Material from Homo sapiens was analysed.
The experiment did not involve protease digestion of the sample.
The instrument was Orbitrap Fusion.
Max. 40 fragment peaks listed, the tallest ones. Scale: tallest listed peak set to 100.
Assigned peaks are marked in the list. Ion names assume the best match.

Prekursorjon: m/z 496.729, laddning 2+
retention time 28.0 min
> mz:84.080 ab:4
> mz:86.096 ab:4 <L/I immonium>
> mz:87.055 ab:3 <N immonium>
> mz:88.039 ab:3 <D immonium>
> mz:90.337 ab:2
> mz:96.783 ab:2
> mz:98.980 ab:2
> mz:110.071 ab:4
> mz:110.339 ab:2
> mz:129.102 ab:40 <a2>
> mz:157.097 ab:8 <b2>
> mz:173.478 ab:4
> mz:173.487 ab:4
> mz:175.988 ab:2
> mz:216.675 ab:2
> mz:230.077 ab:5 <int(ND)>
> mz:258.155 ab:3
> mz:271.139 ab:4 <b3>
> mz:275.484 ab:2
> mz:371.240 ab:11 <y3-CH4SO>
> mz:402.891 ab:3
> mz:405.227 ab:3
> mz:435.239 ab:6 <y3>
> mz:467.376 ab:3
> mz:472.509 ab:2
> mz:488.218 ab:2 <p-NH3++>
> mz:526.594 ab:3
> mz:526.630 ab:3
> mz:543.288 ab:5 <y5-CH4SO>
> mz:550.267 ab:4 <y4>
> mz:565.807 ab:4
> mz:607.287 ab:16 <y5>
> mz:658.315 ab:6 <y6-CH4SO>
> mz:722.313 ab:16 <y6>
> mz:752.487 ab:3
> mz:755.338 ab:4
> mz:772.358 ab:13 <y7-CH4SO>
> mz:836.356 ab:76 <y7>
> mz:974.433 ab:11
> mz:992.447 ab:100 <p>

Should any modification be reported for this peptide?
Yes. What should be reported: oxidation on M7.

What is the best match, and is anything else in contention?
GVNDGDM(ox)RL
Reliability: confident

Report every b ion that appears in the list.
b2 and b3.